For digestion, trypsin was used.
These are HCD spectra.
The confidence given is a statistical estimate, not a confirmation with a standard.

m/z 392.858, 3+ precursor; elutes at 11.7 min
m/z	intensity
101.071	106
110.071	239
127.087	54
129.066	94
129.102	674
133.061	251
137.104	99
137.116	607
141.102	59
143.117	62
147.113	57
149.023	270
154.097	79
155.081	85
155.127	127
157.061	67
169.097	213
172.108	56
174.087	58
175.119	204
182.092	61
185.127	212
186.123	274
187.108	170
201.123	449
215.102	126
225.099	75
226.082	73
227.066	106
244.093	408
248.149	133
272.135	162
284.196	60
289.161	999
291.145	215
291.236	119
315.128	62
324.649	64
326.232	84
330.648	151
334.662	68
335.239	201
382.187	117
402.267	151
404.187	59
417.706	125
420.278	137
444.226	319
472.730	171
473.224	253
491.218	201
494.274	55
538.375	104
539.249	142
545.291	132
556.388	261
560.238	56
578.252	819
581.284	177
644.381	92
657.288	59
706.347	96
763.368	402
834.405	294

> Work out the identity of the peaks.
175.119: y1 +R; 289.161: y2 +N; 404.187: y3 +D; 491.218: y4 +S; 578.252: y5 +S; 706.347: y6 +K; 763.368: y7 +G; 382.187: y7²⁺; 834.405: y8 +A; 417.706: y8²⁺; 539.249: y10²⁺ +DQ; 215.102: b2 +VD; 272.135: y2-NH3; 560.238: y5-H2O; 472.730: y9-H2O²⁺; 473.224: y9-NH3²⁺; 187.108: a2; 315.128: int(DQA); 101.071: imm(Q)

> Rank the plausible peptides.
VDQAGKSSDNR
Estimated probability: 0.99
Runners-up: none in contention

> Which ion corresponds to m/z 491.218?
m/z 491.218 = y4; the last 4 residues (SDNR), charge 1+.

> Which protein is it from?
Cold-inducible RNA-binding protein (CIRBP, Q14011), residues 79 to 89.